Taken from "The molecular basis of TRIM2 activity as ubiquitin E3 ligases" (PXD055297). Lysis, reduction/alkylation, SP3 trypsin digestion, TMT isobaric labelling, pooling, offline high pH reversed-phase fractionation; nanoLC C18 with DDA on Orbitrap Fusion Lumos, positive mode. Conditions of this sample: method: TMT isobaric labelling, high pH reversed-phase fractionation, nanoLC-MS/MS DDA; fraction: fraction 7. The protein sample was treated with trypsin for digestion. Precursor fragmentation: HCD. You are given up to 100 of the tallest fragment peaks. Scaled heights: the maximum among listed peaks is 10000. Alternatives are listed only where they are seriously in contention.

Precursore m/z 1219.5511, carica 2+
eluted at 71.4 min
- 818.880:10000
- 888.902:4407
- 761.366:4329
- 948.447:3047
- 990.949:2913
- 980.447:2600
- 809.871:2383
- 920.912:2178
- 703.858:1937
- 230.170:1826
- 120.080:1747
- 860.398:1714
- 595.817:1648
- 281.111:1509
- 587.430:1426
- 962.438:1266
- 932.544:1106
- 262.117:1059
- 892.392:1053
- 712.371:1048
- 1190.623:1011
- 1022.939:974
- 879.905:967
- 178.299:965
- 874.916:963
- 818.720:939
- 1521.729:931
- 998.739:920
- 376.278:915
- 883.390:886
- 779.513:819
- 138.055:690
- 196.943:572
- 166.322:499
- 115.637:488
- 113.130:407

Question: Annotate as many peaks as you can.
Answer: 281.111 -> y2, 587.430 -> b1, 932.544 -> b4, 1190.623 -> b6, 703.858 -> b8^2, 1521.729 -> b9, 761.366 -> b9^2, 818.880 -> b10^2, 892.392 -> b11^2, 920.912 -> b12^2, 1022.939 -> b14^2, 809.871 -> b10-18^2, 883.390 -> b11-18^2, 262.117 -> internal-GFG, 120.080 -> immonium F, 230.170 -> tag ion

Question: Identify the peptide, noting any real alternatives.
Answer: [+229.1629]-K[+229.1629]EESEESEDDM[+15.9949]GFGLFD, 0.99

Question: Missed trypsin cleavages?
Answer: 1, located after K1.

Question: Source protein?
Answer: Large ribosomal subunit protein P1 (Rplp1, P47955, Mus musculus), residues 98 to 114.

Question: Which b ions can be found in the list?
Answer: b1, b4, b6, b8, b9, b10, b11, b12 and b14.